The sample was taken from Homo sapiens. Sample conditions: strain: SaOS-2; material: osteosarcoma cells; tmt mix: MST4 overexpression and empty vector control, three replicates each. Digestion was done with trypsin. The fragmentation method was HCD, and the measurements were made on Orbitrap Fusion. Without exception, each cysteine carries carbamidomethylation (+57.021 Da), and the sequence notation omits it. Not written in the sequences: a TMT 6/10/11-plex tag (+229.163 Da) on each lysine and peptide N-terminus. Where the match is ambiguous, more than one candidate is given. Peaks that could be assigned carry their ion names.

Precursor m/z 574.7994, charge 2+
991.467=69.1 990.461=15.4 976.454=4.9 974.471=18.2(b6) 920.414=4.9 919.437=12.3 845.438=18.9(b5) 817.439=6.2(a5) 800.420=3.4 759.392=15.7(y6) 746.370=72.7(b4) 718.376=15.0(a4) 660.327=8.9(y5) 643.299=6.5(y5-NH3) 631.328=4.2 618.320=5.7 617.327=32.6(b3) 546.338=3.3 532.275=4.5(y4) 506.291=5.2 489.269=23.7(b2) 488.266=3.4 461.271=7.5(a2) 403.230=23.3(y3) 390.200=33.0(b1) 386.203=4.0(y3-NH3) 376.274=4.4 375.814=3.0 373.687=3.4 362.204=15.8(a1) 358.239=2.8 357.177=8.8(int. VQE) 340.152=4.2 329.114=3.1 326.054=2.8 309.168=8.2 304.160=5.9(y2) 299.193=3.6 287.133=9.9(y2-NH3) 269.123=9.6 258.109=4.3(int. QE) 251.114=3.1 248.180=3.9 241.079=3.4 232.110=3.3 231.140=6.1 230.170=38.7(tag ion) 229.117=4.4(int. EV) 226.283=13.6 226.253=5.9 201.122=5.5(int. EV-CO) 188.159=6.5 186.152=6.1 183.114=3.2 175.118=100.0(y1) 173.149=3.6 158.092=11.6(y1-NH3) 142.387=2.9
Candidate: CVQEVER (prob. 99%)
PTMs: only the fixed ones
Elemental formula: C44[13C]4H82N13[15N]O16S
Precursor error: -1.4 ppm
Bonds covered: 6 of 6
Protein: Lysine-specific histone demethylase 2 (KDM1B, Q8NB78)
Protein positions: 345-351
Organism: Homo sapiens